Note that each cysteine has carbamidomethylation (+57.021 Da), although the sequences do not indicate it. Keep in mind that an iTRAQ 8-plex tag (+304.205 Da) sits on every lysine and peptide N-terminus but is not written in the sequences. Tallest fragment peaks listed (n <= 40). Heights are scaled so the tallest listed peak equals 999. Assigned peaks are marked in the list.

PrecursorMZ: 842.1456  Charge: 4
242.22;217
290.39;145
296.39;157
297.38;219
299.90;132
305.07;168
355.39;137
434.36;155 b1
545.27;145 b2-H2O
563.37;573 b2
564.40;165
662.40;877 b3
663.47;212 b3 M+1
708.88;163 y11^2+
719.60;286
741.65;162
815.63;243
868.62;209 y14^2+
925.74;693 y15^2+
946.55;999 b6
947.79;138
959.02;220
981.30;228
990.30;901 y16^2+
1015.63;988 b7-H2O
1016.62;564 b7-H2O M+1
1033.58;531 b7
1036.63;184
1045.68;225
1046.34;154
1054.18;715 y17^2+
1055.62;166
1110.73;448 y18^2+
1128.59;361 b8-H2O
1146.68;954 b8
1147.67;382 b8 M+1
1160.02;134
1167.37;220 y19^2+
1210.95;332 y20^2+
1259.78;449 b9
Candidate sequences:
1) EEVGNISILQENDFGDFGM(ox)DDREIM(ox)R (99%)
Precursor error: +1.1 ppm | Explained intensity: 76% | Cleavages seen: 11 of 25 | Protein: RAD21 homolog (S. pombe) (Rad21, A0A8I6ANZ0) | Position in protein: 147-172

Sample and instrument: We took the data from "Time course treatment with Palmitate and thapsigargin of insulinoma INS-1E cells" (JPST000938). Organism(s): Rattus rattus. Sample details: material: INS-1E insulinoma cells; strain: INS-1E. Proteolytic enzyme: trypsin. Fragmentation was carried out by CID, with LTQ Orbitrap Velos as the instrument. Fragment m/z values are accurate only to about 0.5.